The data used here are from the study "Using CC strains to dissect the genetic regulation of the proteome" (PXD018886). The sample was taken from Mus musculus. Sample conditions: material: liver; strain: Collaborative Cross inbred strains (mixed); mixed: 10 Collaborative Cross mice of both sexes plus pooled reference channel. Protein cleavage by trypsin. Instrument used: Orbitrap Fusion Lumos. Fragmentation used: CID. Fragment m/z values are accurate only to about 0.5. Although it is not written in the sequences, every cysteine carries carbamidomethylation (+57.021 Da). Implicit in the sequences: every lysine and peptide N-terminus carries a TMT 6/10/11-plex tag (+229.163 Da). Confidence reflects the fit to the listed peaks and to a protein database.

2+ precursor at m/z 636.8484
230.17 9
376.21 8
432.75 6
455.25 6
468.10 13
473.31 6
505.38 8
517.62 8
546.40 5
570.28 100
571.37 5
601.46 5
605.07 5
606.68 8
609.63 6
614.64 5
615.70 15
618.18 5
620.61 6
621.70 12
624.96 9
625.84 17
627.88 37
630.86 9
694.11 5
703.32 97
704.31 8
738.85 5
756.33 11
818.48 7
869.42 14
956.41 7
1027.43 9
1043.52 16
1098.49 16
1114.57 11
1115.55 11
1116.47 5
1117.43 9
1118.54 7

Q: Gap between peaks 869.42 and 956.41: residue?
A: Gap of 86.99 observed, consistent with residue mass 87.03 for serine (S).

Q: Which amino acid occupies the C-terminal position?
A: Arginine, symbol R.

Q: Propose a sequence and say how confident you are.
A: PQDWISAAR
Posterior probability: 0.99

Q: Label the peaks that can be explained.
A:
b_2	455.25
b_3	570.28
b_3 13C	571.37
precursor-H2O²⁺	627.88
y_6	703.32
y_6 13C	704.31
b_4	756.33
y_7	818.48
b_5	869.42
b_6	956.41
b_7	1027.43
b_8	1098.49

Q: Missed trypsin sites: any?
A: There are none.